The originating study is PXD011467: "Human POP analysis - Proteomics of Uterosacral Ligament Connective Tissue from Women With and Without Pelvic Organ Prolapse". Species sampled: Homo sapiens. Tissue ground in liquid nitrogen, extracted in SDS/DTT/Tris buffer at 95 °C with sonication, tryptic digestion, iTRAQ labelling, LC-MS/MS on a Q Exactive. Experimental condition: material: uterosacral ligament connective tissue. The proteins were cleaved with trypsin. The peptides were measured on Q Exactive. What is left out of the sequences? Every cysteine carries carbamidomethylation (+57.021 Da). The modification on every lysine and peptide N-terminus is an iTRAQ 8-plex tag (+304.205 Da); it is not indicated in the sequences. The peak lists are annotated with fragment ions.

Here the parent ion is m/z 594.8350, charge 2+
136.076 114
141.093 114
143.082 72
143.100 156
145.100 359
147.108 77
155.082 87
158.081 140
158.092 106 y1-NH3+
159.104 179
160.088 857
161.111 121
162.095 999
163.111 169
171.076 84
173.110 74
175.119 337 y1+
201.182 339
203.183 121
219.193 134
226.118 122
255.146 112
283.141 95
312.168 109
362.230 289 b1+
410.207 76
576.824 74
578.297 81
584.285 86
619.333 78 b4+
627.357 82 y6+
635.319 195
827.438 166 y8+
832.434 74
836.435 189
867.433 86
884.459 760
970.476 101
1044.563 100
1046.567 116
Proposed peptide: GP[Oxidation]SGPQGIR
Estimated confidence: about even